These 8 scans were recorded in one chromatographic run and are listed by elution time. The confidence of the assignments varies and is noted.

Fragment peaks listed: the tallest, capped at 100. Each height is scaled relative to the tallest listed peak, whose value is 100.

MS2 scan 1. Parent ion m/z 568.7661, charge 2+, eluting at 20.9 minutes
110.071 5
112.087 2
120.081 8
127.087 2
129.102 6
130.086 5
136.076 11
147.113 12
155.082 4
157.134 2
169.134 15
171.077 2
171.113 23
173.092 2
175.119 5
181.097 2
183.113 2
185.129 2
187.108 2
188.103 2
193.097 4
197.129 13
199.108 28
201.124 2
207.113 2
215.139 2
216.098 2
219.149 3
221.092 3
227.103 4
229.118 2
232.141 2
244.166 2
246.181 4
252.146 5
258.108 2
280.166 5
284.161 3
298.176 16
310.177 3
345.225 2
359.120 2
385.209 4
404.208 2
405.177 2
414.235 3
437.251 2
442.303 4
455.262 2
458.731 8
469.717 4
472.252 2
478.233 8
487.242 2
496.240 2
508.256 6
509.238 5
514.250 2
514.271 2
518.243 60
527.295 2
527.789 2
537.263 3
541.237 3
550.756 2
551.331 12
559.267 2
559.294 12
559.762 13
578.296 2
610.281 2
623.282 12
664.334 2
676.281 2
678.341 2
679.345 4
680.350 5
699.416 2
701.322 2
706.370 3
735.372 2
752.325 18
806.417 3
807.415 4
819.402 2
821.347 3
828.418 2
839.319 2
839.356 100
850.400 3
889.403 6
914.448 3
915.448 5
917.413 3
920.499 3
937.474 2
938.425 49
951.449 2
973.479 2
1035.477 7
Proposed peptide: TPVSEDM(+31.99)LGR - fairly confident, 90%
Mods: dioxidation on M7; Intensity explained: 62%; Bond coverage: 9 of 9; Measured neutral mass: 1135.518 Da
Assignments:
112.087,imm. R-NH3
169.134,int. PV-CO
171.113,a(2)
175.119,y(1)
181.097,b(2)-H2O
187.108,int. VS
197.129,int. PV
199.108,b(2)
232.141,y(2)
280.166,b(3)-H2O
284.161,int. PVS
298.176,b(3)
345.225,y(3)
385.209,b(4)
469.717,y(8) 2+
496.240,b(5)-H2O
508.256,y(4)
509.238,y(9)-H2O 2+
514.250,b(5)
518.243,y(9) 2+
559.762,parent-H2O 2+
623.282,y(5)
752.325,y(6)
821.347,y(7)-H2O
839.356,y(7)
938.425,y(8)
1035.477,y(9)

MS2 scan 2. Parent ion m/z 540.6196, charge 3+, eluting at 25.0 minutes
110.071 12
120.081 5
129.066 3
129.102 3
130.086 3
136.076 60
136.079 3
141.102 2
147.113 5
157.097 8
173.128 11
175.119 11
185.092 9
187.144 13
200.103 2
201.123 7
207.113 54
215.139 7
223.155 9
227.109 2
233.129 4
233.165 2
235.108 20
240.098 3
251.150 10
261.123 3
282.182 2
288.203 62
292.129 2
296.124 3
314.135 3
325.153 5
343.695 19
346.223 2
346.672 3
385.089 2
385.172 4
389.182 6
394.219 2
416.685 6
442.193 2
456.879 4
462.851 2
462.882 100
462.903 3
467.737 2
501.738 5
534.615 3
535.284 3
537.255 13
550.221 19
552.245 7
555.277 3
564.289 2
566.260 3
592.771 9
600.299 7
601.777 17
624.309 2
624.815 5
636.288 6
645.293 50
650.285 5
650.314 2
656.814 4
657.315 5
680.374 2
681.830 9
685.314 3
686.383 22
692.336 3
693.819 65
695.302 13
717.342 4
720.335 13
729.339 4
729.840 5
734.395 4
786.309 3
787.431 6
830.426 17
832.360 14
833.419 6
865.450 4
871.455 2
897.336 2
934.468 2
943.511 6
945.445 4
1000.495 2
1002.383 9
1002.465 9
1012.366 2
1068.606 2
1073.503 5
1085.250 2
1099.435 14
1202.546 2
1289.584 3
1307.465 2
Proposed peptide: PYQYPALTPEQK(+57.02)K - leaning, 70%
Measured neutral mass: 1618.837 Da
Assignments:
129.102,y(1)-H2O
130.086,y(1)-NH3
136.076,imm. Y
147.113,y(1)
233.129,a(2)
261.123,b(2)
343.695,y(5) 2+
389.182,b(3)
394.219,y(6) 2+
534.615,parent-H2O 3+
552.245,b(4)
686.383,y(5)
692.336,a(6)
720.335,b(6)
787.431,y(6)
833.419,b(7)
934.468,b(8)
1068.606,y(9)

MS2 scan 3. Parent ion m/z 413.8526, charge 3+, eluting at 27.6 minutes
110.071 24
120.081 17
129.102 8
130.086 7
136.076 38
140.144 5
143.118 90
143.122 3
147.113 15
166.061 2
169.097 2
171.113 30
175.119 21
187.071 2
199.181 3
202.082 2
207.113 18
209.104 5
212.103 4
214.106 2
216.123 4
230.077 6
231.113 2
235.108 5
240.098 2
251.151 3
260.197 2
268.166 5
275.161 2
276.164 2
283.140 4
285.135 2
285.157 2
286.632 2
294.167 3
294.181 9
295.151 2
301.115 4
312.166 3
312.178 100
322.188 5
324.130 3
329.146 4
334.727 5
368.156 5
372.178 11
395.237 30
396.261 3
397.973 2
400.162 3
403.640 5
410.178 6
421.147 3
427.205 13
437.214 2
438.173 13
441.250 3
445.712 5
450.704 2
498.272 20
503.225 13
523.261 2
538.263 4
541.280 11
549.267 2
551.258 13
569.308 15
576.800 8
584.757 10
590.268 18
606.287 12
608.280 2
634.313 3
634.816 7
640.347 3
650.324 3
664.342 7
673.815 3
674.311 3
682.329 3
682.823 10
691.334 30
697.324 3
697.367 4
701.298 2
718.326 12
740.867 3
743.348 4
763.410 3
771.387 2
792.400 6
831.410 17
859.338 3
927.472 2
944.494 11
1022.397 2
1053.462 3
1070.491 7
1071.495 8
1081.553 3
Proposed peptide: AYDFHGSWEK - confident, 98%
Mods: none; Intensity explained: 22%; Bond coverage: 7 of 9; Protein: Chitotriosidase-1 (CHIT1, Q13231); Measured neutral mass: 1238.536 Da; Cleavage: one end was not made by the enzyme
Assignments:
110.071,imm. H
120.081,imm. F
129.102,y(1)-H2O
130.086,y(1)-NH3
136.076,imm. Y
147.113,y(1)
207.113,a(2)
235.108,b(2)
372.178,y(6) 2+
400.162,int. DFH
445.712,y(7) 2+
503.225,y(8) 2+
549.267,y(4)
584.757,y(9) 2+
606.287,y(5)
743.348,y(6)

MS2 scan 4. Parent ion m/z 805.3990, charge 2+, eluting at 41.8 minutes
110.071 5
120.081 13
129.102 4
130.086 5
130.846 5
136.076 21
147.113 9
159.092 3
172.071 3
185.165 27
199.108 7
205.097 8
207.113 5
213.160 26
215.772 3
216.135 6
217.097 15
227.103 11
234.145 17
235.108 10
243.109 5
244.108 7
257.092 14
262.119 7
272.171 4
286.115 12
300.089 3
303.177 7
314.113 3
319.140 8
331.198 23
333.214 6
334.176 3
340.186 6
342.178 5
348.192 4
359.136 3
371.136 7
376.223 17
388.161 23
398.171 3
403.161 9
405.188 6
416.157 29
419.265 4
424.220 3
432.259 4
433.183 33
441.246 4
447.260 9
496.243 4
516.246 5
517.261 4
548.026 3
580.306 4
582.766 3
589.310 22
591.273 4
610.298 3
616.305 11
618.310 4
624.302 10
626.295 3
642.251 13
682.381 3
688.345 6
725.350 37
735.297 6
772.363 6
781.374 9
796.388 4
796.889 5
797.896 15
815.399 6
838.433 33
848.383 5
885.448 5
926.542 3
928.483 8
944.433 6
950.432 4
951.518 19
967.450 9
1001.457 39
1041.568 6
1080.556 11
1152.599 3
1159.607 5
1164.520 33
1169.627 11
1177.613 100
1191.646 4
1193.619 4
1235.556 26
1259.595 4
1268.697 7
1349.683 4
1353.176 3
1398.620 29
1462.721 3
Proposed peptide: FGGGNPELLTQM(+31.99)VSK - fairly confident, 90%
Mods: dioxidation on M12; Intensity explained: 46%; Bond coverage: 14 of 14; Protein: Trifunctional enzyme subunit alpha, mitochondrial (HADHA, P40939); Measured neutral mass: 1608.783 Da
Assignments:
120.081,imm. F
129.102,y(1)-H2O
130.086,y(1)-NH3
147.113,y(1)
172.071,int. GN
199.108,int. PE-CO
205.097,b(2)
216.135,y(2)-H2O
227.103,int. PE
234.145,y(2)
244.108,b(3)-H2O
262.119,b(3)
286.115,int. GGGN
319.140,b(4)
333.214,y(3)
340.186,int. PEL
405.188,a(5)
416.157,b(5)-NH3
433.183,b(5)
496.243,y(4)
580.306,y(10)-H2O 2+
589.310,y(10) 2+
624.302,y(5)
642.251,b(7)-NH3
682.381,int. PELLTQ
725.350,y(6)
772.363,b(8)
796.388,parent-H2O 2+
796.889,parent-NH3 2+
838.433,y(7)
885.448,b(9)
951.518,y(8)
1080.556,y(9)
1159.607,y(10)-H2O
1177.613,y(10)
1462.721,y(14)

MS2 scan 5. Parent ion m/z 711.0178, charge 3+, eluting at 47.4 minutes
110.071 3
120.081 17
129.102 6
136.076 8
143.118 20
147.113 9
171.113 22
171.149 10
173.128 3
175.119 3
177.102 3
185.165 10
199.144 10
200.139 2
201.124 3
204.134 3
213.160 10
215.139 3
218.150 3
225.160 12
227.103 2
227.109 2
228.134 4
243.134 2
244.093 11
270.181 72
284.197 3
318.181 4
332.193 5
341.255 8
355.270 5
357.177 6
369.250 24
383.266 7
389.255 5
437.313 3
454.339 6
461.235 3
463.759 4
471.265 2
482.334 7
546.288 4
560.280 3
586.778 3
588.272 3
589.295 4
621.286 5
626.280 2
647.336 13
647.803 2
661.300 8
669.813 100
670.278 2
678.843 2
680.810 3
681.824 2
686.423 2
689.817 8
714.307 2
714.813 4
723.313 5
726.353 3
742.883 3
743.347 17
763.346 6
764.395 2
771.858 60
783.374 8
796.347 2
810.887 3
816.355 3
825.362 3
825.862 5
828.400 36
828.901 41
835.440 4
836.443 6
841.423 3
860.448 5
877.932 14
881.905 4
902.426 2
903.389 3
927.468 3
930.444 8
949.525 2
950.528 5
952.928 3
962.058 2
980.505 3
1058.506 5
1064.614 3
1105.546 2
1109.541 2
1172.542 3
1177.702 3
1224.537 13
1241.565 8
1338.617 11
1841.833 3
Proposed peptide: GLVVLGFP(+15.99)C(+57.02)NQFGHQENAK - fairly confident, 90%
Mods: oxidation on P8 and carbamidomethylation on C9; Intensity explained: 33%; Bond coverage: 15 of 18; Protein: Glutathione peroxidase 1 (GPX1, P07203); Measured neutral mass: 2130.032 Da
Assignments:
110.071,imm. H
120.081,imm. F
129.102,y(1)-H2O
143.118,a(2)
147.113,y(1)
171.113,b(2)
200.139,y(2)-H2O
201.124,y(2)-NH3
218.150,y(2)
270.181,b(3)
318.181,int. LGF
332.193,y(3)
341.255,a(4)
369.250,b(4)
454.339,a(5)
461.235,y(4)
482.334,b(5)
586.778,y(10) 2+
589.295,y(5)
686.423,b(7)
714.307,y(12)-H2O 2+
714.813,y(12)-H2O 2+ isotope
723.313,y(12) 2+
726.353,y(6)
783.374,y(7)
816.355,y(14)-H2O 2+
825.362,y(14) 2+
825.862,y(14) 2+ isotope
881.905,y(15) 2+
930.444,y(8)
1058.506,y(9)
1172.542,y(10)

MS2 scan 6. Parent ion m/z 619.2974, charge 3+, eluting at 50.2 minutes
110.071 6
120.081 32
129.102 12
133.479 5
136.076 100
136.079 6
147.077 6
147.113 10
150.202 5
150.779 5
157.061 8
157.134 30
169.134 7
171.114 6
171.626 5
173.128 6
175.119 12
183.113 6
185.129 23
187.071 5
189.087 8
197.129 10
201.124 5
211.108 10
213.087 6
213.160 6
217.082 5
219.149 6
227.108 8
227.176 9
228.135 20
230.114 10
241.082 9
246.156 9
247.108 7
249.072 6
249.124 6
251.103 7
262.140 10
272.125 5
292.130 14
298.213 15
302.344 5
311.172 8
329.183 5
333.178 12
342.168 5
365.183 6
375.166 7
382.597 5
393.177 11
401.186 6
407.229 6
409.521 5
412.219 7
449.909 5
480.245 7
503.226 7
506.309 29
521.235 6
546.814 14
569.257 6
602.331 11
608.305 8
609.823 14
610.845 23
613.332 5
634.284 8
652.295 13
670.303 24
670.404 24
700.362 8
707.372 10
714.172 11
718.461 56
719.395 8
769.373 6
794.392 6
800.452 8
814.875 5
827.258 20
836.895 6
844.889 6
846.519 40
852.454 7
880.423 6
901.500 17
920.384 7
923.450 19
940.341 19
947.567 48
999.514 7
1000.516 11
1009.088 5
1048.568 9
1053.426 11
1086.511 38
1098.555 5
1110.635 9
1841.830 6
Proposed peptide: EEPVNTVYSEVQFADK isolated at M+1 - confident, 99%
Mods: none; Intensity explained: 28%; Bond coverage: 10 of 15; Protein: SLAM family member 5 (CD84, Q9UIB8); Measured neutral mass: 1854.870 Da (M+1 peak)
Assignments:
120.081,imm. F
129.102,y(1)-H2O
136.076,imm. Y
147.113,y(1)
241.082,b(2)-H2O
262.140,y(2)
311.172,int. PVN
333.178,y(3)
412.219,int. PVNT
480.245,y(4)
569.257,b(5)
608.305,y(5)
652.295,b(6)-H2O
670.303,b(6)
707.372,y(6)
769.373,b(7)
923.450,y(8)
1086.511,y(9)

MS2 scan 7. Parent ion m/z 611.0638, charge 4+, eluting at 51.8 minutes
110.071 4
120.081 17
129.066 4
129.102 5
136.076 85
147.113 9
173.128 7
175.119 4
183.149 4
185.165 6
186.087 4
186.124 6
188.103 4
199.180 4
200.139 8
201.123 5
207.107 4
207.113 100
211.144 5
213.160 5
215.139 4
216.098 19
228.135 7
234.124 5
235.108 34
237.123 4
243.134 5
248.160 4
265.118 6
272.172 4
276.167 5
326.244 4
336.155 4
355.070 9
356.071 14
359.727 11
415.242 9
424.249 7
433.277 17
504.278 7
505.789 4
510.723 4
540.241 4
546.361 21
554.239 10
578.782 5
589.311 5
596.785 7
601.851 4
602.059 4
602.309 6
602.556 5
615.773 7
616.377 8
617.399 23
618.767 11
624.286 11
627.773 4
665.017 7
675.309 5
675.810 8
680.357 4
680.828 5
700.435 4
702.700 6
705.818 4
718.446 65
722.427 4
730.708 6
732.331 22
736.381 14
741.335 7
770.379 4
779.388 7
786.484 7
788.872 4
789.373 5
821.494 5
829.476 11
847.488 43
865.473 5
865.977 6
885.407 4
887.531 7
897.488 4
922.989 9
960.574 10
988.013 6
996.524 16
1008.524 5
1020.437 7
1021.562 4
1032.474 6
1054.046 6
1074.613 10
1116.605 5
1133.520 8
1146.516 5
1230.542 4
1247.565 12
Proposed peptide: AYTNFDAERDALNIETAIK(+57.02)TK - fairly confident, 90%
Mods: carbamidomethylation on K19; Intensity explained: 68%; Bond coverage: 15 of 20; Measured neutral mass: 2440.226 Da
Assignments:
120.081,imm. F
129.102,y(1)-H2O
136.076,imm. Y
147.113,y(1)
188.103,int. TN-CO
200.139,int. LN-CO
207.113,a(2)
215.139,int. IE-CO
216.098,int. TN
228.135,int. LN
235.108,b(2)
237.123,int. YT-CO
243.134,int. IE
248.160,y(2)
265.118,int. YT
336.155,b(3)
359.727,y(6) 2+
415.242,y(7)-H2O 2+
424.249,y(7) 2+
433.277,y(3)
546.361,y(4)
617.399,y(5)
618.767,b(11)-H2O 2+
627.773,b(11) 2+
675.309,b(12)-H2O 2+
675.810,b(12)-H2O 2+ isotope
700.435,y(6)-H2O
702.700,y(18) 3+
718.446,y(6)
732.331,b(13)-H2O 2+
736.381,y(19) 3+
741.335,b(13) 2+
788.872,b(14)-H2O 2+
789.373,b(14)-NH3 2+
829.476,y(7)-H2O
847.488,y(7)
865.473,y(15) 2+
865.977,y(15) 2+ isotope
922.989,y(16) 2+
960.574,y(8)
988.013,y(17)-NH3 2+
996.524,y(17) 2+
1074.613,y(9)

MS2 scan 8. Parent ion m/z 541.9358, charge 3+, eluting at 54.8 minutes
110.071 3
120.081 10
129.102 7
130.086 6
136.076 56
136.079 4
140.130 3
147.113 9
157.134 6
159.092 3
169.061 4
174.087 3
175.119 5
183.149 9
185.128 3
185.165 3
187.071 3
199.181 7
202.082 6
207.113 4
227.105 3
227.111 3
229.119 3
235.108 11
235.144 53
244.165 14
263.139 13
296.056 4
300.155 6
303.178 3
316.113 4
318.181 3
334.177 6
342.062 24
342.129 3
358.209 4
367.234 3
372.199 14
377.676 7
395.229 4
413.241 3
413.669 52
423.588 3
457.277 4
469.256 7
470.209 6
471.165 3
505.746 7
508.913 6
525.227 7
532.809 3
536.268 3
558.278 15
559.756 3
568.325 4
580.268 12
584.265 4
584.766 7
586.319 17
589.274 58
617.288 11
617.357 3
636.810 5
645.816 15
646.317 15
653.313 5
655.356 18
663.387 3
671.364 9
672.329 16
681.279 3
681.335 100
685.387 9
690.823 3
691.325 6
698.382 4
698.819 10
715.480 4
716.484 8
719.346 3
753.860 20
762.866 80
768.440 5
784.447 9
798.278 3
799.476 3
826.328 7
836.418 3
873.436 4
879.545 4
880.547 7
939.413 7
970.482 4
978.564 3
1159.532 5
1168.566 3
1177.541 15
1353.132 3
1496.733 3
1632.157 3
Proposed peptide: VYALPEDLVEVNPK + a calcium ion in place of two protons (+37.947 Da) (site open) - fairly confident, 90%
Protein: Plastin-2 (LCP1, P13796); Measured neutral mass: 1622.786 Da
Assignments:
129.102,y(1)-H2O
130.086,y(1)-NH3
136.076,imm. Y
147.113,y(1)
157.134,int. AL-CO
185.128,int. AL
207.113,int. YA-CO
229.119,int. DL
235.108,int. YA
235.144,a(2)
244.165,y(2)
263.139,b(2)
334.177,b(3)
358.209,y(3)
457.277,y(4)
508.913,y(13) 3+
580.268,y(10)-H2O 2+
586.319,y(5)
589.274,y(10) 2+
636.810,y(11)-H2O 2+
645.816,y(11) 2+
646.317,y(11) 2+ isotope
672.329,y(12)-H2O 2+
681.335,y(12) 2+
685.387,y(6)
753.860,y(13)-H2O 2+
762.866,y(13) 2+
826.328,b(7)
939.413,b(8)
1159.532,y(10)-H2O
1177.541,y(10)

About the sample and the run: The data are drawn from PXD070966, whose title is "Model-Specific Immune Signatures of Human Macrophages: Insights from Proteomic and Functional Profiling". This sample is of Homo sapiens origin. Recorded for this sample: material: PBMC-derived macrophages; treatment: untreated; time: 48 h; medium: RPMI-1640 with 5% human serum and M-CSF. Digestion of the proteins employed trypsin. Spectra were acquired by HCD fragmentation; the instrument was Orbitrap Exploris 480.